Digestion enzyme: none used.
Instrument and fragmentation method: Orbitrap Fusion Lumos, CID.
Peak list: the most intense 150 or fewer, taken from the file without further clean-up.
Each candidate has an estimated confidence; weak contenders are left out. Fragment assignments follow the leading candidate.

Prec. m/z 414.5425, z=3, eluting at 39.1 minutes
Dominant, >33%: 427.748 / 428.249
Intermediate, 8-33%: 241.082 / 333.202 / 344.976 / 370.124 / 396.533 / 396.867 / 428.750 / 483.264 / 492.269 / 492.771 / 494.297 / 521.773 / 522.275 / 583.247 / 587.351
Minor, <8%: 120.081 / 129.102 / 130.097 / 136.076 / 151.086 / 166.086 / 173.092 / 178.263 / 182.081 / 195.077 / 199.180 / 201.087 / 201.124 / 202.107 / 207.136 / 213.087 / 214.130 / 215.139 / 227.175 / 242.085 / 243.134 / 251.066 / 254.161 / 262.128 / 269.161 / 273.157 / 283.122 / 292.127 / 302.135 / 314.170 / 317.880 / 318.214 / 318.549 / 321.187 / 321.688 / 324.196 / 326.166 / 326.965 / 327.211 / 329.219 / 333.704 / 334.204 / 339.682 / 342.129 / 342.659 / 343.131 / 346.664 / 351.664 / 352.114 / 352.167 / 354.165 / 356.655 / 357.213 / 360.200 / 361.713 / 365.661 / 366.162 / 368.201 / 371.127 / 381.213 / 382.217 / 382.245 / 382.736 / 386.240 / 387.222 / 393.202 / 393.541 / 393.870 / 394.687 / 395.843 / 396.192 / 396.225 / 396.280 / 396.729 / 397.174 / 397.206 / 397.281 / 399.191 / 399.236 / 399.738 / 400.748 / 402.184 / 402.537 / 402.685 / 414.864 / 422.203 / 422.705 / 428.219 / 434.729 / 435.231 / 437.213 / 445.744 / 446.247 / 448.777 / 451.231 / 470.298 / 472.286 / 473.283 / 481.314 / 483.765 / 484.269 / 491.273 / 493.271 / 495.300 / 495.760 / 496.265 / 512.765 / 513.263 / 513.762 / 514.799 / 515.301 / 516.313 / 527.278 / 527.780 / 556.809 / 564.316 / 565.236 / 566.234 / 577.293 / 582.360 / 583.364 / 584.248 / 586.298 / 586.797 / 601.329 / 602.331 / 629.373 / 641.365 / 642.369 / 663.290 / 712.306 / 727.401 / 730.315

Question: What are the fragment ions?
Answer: 182.081 -> y1 +Y, 381.213 -> y3 +KA, 494.297 -> y4 +L, 641.365 -> y5 +F, 321.187 -> y5(2+), 399.236 -> y6(2+) +R, 427.748 -> y7(2+) +G, 492.269 -> y8(2+) +E, 483.264 -> y8-H2O(2+), 241.082 -> b2-H2O, 370.124 -> b3-H2O, 583.247 -> b5-H2O, 292.127 -> b5-H2O(2+), 730.315 -> b6-H2O, 365.661 -> b6-H2O(2+), 422.203 -> b7-H2O(2+), 521.773 -> b9-H2O(2+), 214.130 -> internal GR, 120.081 -> imm F, 136.076 -> imm Y, 242.085 -> b2-H2O isotope, 321.688 -> y5(2+) isotope, 366.162 -> b6-H2O(2+) isotope, 371.127 -> b3-H2O isotope, 382.217 -> y3 isotope, 399.738 -> y6(2+) isotope, 422.705 -> b7-H2O(2+) isotope, 428.249 -> y7(2+) isotope, 428.750 -> y7(2+) 2nd isotope, 483.765 -> y8-H2O(2+) isotope, 484.269 -> y8-H2O(2+) 2nd isotope, 492.771 -> y8(2+) isotope, 493.271 -> y8(2+) 2nd isotope, 495.300 -> y4 isotope, 522.275 -> b9-H2O(2+) isotope, 584.248 -> b5-H2O isotope, 642.369 -> y5 isotope

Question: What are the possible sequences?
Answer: {"EEEGRFLKAY": 0.99}

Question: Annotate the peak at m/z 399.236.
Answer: The peak at m/z 399.236 comes from y6(2+), that is, the last 6 residues (RFLKAY), charge 2+.

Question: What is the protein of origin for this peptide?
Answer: E3 ubiquitin-protein ligase RNF213 (RNF213, Q63HN8), residues 4199 to 4208.

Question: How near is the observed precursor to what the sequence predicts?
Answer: Calculation gives m/z 414.5435, hence an error of -2.5 ppm.

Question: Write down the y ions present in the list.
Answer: y1, y3, y4, y5, y6, y7 and y8.